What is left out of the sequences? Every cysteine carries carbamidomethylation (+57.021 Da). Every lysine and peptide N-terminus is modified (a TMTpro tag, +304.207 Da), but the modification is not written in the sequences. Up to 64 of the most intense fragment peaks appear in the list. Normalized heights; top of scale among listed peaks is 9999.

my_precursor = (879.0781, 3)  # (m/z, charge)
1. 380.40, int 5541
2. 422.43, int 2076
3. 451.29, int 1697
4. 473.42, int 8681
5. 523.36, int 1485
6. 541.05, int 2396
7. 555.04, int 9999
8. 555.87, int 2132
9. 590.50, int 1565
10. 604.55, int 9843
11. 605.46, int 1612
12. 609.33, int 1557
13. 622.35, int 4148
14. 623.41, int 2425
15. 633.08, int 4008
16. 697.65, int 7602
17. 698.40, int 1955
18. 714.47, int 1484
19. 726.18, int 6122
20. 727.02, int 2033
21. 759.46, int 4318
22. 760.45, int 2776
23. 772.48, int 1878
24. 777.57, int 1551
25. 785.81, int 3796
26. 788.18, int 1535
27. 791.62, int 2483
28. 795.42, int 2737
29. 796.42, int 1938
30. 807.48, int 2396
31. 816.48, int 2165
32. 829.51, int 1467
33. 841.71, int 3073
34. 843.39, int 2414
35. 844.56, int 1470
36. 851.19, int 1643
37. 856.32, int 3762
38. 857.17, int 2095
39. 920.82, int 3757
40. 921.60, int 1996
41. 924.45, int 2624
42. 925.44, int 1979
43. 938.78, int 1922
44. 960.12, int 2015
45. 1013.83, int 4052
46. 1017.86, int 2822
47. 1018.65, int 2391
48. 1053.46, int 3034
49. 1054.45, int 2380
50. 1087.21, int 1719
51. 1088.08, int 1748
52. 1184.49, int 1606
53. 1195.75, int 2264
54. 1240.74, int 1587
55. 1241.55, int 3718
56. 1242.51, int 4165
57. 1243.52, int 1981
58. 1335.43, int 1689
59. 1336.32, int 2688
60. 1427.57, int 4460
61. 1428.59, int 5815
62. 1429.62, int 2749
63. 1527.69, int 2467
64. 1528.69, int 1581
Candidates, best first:
1) AFVHWYVGEGMEEGEFSEAR at M+1 | 0.40
2) anything else | 0.60
Neutral mass: 2634.212 Da (M+1 peak)
Ion assignments:
- 380.40: b4^2
- 473.42: b5^2
- 523.36: b2
- 555.04: b6^2
- 604.55: b7^2
- 609.33: y5
- 622.35: b3
- 633.08: b8^2
- 697.65: b9^2
- 714.47: y13^2
- 726.18: b10^2
- 759.46: b4
- 760.45: b4 13C
- 791.62: b11^2
- 795.42: y7
- 856.32: b12^2
- 920.82: b13^2
- 924.45: y8
- 925.44: y8 13C
- 938.78: y16^2
- 1013.83: b15^2
- 1053.46: y9
- 1054.45: y9 13C
- 1087.21: b16^2
- 1184.49: y10
- 1241.55: y11
- 1427.57: y13

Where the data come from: The sample derives from Homo sapiens. The protein sample was treated with trypsin for digestion. Instrument: Orbitrap Eclipse; fragmentation: CID. Fragments were measured at unit resolution, so match them within 0.5 m/z.